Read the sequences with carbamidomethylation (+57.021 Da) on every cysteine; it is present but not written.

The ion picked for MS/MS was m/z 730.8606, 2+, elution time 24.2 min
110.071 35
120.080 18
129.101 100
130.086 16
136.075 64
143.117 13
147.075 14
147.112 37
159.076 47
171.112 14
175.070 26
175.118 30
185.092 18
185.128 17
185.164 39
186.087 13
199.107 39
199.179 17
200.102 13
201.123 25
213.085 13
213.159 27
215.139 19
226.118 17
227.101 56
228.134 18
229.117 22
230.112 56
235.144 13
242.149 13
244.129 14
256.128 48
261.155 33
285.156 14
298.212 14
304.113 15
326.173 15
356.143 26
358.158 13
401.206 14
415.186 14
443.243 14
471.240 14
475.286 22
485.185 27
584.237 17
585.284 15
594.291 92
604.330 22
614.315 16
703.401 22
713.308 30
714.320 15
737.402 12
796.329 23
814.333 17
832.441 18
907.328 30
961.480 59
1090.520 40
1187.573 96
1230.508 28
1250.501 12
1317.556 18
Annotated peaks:
mz,ion
147.112,y1
261.155,y2
475.286,y4
604.330,y5
703.401,y6
832.441,y7
961.480,y8
1090.520,y9
1187.573,y10
594.291,y10²⁺
175.070,b2
129.101,y1-H2O
130.086,y1-NH3
244.129,y2-NH3
585.284,y10-H2O²⁺
256.128,b3-H2O
147.075,a2
356.143,int PEE
358.158,int EEV
485.185,int PEEE
Peptide: SSVPEEEVETINK (prob. 99%)
Mods: none; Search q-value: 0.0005; Observed mass: 1459.707 Da; Specificity: one end was not made by the enzyme; Stretches of unproven order: T10-I11

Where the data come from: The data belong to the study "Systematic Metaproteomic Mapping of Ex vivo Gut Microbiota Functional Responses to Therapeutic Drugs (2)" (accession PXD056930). Conditions of this sample: organism: human gut metagenome; material: feces (ex vivo cultured gut microbiota). Enzyme used for proteolysis: trypsin. Instrument used: Orbitrap Exploris 480. Fragmentation used: HCD.